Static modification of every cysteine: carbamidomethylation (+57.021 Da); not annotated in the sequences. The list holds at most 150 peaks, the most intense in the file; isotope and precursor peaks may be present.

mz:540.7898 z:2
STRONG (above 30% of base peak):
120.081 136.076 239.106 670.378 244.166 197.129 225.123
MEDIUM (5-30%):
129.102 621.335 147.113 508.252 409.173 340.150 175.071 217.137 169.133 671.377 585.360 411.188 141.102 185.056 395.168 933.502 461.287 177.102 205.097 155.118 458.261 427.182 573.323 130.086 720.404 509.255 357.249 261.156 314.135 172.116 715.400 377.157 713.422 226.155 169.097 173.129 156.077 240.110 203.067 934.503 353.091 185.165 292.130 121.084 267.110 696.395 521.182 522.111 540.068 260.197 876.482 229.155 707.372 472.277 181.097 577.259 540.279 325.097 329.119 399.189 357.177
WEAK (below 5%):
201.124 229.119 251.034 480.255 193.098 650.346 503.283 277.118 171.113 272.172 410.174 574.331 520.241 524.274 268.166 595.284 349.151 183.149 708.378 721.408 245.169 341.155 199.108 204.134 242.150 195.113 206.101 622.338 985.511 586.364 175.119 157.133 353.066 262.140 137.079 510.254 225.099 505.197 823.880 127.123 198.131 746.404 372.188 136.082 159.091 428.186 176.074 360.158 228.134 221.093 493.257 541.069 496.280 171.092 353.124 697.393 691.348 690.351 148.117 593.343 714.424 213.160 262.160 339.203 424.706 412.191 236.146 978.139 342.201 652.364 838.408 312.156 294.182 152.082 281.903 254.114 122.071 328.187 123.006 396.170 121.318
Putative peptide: FGYQLDLPK (secure, 99%)
Formula: C52H77N11O14 | Mass error: -0.1 ppm | Bond coverage: 8 of 8 | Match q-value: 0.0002 | Precursor neutral mass: 1079.565 Da | Termini: one end was not made by the enzyme
Peak labels: 147.113 = y1; 244.166 = y2; 357.249 = y3; 472.277 = y4; 585.360 = y5; 713.422 = y6; 876.482 = y7; 933.502 = y8; 205.097 = b2; 129.102 = y1-H2O; 130.086 = y1-NH3; 226.155 = y2-H2O; 696.395 = y6-NH3; 177.102 = a2; 342.201 = internal LDL; 349.151 = internal GYQ; 357.177 = internal QLD; 520.241 = internal YQLD; 120.081 = immonium F; 136.076 = immonium Y; 121.084 = immonium F 13C; 137.079 = immonium Y 13C; 148.117 = y1 13C; 245.169 = y2 13C; 586.364 = y5 13C; 697.393 = y6-NH3 13C; 714.424 = y6 13C; 934.503 = y8 13C

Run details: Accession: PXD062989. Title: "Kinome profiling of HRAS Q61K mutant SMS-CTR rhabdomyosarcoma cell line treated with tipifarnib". Origin (species): Homo sapiens. The sample: strain: SMS-CTR; material: rhabdomyosarcoma cell line; genotype: HRAS Q61K mutant; extract: multiplexed kinase inhibitor bead enrichment. The protease used was trypsin. These are HCD spectra acquired on Q Exactive HF.